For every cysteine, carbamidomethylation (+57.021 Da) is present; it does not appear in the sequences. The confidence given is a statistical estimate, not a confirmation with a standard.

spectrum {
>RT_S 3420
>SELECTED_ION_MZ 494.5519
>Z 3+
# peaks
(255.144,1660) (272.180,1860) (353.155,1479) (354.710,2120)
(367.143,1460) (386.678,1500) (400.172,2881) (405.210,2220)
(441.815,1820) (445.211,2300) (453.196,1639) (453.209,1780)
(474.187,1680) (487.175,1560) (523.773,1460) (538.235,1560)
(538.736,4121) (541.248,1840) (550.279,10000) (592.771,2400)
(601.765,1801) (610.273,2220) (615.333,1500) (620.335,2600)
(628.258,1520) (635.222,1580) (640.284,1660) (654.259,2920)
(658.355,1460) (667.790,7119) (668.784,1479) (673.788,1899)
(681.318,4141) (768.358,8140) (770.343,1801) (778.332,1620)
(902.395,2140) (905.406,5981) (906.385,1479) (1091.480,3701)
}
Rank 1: FDQWHSMFMPR, almost certain, 99%
Intensity explained: 48%
Order not fixed by the main ion series: F8-P10
Ions assigned: 550.279 (y4), 681.318 (y5), 768.358 (y6), 905.406 (y7), 453.209 (y7^2), 1091.480 (y8), 610.273 (y9^2), 667.790 (y10^2), 654.259 (b10^2), 255.144 (y2-NH3), 601.765 (y9-NH3^2)

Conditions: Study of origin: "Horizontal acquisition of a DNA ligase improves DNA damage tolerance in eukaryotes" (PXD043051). The sample material stems from Adineta vaga. Recorded for this sample: material: whole animal soluble protein extract. Proteolysis: trypsin. Analysis was carried out on timsTOF Pro.